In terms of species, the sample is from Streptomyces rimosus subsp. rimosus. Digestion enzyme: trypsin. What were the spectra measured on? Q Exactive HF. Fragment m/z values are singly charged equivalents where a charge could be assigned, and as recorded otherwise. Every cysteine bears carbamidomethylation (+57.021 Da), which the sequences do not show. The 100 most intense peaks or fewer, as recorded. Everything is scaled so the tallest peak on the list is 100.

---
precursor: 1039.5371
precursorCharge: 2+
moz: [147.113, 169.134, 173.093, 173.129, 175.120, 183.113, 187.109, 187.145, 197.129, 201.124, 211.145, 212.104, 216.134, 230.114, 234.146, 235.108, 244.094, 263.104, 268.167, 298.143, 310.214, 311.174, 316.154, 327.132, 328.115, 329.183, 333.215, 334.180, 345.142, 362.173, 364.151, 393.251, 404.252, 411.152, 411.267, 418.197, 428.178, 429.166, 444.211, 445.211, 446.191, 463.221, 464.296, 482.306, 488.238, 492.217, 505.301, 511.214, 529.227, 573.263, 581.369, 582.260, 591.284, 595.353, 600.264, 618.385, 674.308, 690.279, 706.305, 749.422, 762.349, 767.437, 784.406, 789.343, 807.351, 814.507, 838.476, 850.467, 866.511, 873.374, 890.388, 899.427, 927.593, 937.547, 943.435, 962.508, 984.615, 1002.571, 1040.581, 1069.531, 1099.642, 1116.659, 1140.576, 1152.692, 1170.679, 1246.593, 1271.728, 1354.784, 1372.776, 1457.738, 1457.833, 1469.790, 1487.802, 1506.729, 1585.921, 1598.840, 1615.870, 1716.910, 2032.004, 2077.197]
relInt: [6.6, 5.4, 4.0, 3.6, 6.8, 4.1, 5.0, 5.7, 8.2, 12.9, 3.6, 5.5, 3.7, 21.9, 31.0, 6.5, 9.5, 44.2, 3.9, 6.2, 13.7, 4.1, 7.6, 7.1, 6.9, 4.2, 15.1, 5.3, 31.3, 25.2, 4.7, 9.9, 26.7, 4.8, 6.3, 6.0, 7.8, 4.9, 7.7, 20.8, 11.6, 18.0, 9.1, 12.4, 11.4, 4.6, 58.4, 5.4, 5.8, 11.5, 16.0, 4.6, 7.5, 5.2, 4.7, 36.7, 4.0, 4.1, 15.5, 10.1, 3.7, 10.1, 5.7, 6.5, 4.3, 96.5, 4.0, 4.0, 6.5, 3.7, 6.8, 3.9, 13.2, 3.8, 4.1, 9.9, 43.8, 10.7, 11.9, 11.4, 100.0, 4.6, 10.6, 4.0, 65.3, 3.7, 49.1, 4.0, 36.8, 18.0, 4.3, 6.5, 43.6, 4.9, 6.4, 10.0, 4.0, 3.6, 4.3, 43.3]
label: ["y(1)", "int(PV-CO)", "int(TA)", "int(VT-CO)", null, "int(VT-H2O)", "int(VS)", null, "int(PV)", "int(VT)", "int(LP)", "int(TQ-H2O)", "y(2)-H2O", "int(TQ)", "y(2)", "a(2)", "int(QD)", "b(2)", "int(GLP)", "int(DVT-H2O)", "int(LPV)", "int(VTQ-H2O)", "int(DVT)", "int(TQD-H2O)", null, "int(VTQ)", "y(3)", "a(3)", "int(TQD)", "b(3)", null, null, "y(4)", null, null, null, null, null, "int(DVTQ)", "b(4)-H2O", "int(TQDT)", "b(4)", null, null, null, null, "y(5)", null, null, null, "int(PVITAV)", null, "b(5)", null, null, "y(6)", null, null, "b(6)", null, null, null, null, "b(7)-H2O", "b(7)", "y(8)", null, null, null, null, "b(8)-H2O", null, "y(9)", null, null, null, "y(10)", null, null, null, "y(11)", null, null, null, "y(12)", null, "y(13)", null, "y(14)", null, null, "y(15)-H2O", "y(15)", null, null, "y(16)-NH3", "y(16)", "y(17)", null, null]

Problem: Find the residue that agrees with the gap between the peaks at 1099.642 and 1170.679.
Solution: Gap: 71.037 | Match: alanine (A) | Residue mass: 71.037

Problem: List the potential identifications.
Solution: FDVTQDTTAN[+0.9840]GLPVITAVSK, confident, 99%

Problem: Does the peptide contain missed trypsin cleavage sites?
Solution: No missed sites.

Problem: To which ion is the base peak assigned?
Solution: Peak at m/z 1099.642, assigned y(11): the last 11 residues (NGLPVITAVSK), charge 1+.

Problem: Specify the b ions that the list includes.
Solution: b2, b3, b4, b5, b6 and b7.

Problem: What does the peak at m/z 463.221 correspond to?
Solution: The peak at m/z 463.221 is assigned to b(4), which represents the first 4 residues (FDVT), charge 1+.